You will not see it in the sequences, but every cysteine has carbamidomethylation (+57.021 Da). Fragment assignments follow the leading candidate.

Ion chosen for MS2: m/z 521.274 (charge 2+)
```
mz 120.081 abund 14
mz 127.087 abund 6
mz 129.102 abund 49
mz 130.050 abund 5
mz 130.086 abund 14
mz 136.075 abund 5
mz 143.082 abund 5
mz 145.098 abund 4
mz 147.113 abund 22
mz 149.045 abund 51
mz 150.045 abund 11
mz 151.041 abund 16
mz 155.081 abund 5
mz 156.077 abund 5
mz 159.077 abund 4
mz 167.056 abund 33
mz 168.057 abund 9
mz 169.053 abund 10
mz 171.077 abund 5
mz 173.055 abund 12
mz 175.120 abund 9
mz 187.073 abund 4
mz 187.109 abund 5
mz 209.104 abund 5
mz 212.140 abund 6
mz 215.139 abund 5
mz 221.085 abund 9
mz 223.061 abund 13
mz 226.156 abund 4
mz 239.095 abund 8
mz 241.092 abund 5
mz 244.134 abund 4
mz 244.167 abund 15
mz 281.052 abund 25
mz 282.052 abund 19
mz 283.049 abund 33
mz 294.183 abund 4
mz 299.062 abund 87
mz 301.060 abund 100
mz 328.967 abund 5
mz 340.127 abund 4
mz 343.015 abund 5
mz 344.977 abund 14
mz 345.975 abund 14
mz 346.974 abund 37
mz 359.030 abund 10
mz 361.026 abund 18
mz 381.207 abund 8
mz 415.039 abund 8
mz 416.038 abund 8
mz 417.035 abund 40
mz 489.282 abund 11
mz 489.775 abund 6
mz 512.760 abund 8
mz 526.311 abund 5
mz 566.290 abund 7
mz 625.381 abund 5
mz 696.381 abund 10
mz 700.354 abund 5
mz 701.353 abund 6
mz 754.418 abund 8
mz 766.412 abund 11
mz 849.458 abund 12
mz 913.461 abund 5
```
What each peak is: {"y1": 147.113, "y2": 294.183, "y5": 566.290, "y7": 766.412, "y8": 913.461, "y1-H2O": 129.102, "y1-NH3": 130.086, "b2-CH4SO": 212.140, "precursor-NH3++": 512.760, "F immonium": 120.081}
Proposed peptide: KM[Oxidation]TVGNTFK
Assignment confidence: 90%
Calculated monoisotopic mass: 1040.5325 Da
Intensity explained: 15%
Cleavages seen: 5 of 8
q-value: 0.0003
Observed mass: 1040.533 Da

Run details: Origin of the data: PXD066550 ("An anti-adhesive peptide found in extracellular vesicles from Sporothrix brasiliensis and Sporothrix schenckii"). Species sampled: Sporothrix sp. Protein digestion was performed with trypsin. Setup: Orbitrap Exploris 480, HCD.